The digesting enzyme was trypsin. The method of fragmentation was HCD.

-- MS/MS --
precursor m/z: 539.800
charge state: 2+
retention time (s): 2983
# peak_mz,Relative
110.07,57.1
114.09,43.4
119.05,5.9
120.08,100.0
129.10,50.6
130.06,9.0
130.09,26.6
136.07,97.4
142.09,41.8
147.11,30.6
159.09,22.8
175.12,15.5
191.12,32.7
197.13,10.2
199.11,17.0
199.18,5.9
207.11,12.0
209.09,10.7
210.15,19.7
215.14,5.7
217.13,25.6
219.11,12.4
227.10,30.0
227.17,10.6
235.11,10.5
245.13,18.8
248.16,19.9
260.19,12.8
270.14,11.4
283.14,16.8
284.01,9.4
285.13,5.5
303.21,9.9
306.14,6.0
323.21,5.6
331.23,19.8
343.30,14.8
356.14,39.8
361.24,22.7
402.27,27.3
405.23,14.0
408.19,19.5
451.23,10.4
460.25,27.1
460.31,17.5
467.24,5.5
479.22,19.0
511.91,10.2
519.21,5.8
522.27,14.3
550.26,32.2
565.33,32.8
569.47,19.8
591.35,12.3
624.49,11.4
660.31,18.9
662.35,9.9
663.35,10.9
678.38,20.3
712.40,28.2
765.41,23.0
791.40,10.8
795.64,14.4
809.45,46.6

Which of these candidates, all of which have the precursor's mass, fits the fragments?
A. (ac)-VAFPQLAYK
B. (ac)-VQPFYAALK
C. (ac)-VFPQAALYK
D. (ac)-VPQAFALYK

The answer is B, (ac)-VQPFYAALK. Ion types: b and y; matched: 2 for A, 10 for B, 3 for C and 3 for D.

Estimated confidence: near certain, 99%
Peak assignments:
a1 114.09
F immonium 120.08
y1-H2O 129.10
y1-NH3 130.09
Y immonium 136.07
b1 142.09
y1 147.11
int. YA-CO 207.11
int. PF-CO 217.13
int. YA 235.11
int. PF 245.13
y2 260.19
b2 270.14
int. YAA 306.14
y3 331.23
y4 402.27
y7++ 405.23
int. PFY 408.19
int. PFYAA 550.26
y5 565.33
int. PFYAAL 663.35
y6 712.40
y7 809.45